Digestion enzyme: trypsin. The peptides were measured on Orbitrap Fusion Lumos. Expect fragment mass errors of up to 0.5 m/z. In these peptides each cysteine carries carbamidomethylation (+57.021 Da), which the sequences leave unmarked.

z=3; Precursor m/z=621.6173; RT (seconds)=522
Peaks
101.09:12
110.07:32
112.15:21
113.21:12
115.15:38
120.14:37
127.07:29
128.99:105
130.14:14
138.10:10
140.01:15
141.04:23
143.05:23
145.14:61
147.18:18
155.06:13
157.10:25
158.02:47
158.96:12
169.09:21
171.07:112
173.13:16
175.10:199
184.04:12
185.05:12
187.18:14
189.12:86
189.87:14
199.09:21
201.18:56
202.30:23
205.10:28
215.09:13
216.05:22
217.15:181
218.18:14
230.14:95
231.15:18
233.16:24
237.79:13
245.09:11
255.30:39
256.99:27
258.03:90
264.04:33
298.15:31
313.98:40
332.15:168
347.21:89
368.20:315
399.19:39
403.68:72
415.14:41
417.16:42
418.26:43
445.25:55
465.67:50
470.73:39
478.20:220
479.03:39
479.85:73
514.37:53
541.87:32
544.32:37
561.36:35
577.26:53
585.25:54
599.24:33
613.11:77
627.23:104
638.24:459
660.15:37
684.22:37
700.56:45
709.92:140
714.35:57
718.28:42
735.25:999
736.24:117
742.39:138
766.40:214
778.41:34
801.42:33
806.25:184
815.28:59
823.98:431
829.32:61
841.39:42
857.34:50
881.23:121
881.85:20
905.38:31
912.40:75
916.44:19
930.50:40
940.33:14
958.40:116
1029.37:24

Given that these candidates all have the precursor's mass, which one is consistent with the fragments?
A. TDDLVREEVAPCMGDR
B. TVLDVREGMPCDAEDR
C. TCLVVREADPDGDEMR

Selected: A, TDDLVREEVAPCMGDR. Matched b and y ion counts: 25 for A, 7 for B and 6 for C.

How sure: 99%
Annotation: 157.10 is y1-H2O, 175.10 is y1, 189.12 is a2, 199.09 is b2-H2O, 217.15 is b2, 332.15 is b3, 347.21 is y3, 368.20 is y6^2, 445.25 is b4, 478.20 is y4, 479.03 is y4 M+1, 479.85 is b8^2, 544.32 is b5, 638.24 is y5, 709.92 is y12^2, 718.28 is y6-NH3, 735.25 is y6, 736.24 is y6 M+1, 766.40 is y13^2, 806.25 is y7, 823.98 is y14^2, 829.32 is b7, 881.23 is y15^2, 905.38 is y8, 958.40 is b8